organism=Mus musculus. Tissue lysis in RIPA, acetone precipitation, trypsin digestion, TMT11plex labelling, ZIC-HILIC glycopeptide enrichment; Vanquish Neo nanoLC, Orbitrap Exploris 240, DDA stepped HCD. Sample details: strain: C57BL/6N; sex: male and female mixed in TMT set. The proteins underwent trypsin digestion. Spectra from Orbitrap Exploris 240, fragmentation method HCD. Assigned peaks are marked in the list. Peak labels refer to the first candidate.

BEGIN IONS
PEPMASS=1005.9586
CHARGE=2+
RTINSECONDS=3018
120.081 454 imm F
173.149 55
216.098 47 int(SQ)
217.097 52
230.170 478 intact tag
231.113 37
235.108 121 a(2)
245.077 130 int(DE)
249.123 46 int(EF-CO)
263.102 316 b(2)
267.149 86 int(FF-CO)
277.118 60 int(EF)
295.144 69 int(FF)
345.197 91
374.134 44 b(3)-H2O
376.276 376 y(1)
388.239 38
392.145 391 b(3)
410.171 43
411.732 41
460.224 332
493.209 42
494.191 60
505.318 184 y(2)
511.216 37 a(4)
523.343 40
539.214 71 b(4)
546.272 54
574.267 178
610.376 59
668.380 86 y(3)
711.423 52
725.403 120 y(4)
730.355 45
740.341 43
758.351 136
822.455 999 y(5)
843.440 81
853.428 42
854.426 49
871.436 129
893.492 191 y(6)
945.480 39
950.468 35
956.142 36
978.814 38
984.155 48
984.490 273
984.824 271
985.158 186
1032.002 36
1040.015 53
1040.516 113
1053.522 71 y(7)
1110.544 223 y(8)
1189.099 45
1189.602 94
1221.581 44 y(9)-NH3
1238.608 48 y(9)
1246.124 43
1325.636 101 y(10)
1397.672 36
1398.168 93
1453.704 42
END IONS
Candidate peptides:
  FDEFFSQGC[Carbamidomethyl]APGYEK[TMT6plex] [0.99]
Modifications: carbamidomethylation on C9 and a TMT 6/10/11-plex tag on K15 | Elemental formula: C89[13C]4H128N19[15N]O28S | Theoretical neutral mass: 2009.9032 Da | Error: -0.3 ppm | Share of listed intensity explained: 60% | Bonds covered: 13 of 14 | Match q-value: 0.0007 | Neutral mass: 2009.903 Da | Order not fixed by the main ion series: F1-D2